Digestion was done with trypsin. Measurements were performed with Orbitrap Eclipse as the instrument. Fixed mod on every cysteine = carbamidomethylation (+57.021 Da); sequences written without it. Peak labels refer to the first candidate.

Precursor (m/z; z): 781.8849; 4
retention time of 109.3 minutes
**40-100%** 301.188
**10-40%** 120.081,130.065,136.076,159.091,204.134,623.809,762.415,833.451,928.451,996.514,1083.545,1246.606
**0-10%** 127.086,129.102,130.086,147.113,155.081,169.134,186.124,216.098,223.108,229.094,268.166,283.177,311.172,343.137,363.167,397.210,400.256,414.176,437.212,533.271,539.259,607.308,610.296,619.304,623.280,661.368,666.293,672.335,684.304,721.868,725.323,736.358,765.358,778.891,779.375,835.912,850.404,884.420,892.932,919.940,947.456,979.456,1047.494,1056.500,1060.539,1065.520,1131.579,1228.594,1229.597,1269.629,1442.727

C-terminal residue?
Lysine [K].

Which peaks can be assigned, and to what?
301.188 y_3, 159.091 immonium W, 1246.606 b_12, 1083.545 y_10, 204.134 y_2, 928.451 b_18++, 623.809 b_12++, 136.076 immonium Y, 996.514 y_9, 762.415 y_7, 120.081 immonium F, 833.451 y_8, 1269.629 y_11, 1131.579 b_11, 127.086 a_2, 400.256 y_4, 155.081 b_2, 610.296 internal PVNNNA, 919.940 b_18-NH3++, 1442.727 b_14, 721.868 b_14++, 778.891 b_15++, 835.912 b_16++, 1060.539 b_10, 229.094 internal NN, 147.113 y_1, 672.335 b_13++, 892.932 b_17++, 884.420 b_17-NH3++, 1229.597 b_12-H2O isotope, 947.456 b_9, 1056.500 b_20-NH3++, 414.176 internal NNNA, 311.172 internal PVN, 1228.594 b_12-H2O, 661.368 y_6, 268.166 b_3, 130.086 y_1-NH3, 343.137 internal NNN, 129.102 y_1-H2O, 397.210 b_4, 283.177 y_3-H2O, 216.098 internal TN, 539.259 internal PVNNN, 363.167 internal TNF, 437.212 internal LADH, 607.308 b_6-NH3, 533.271 y_10-H2O++, 186.124 y_2-H2O

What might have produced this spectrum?
GPLENLADHLADPVNNNAWSYATNFVPGK
Chance of being right: 0.99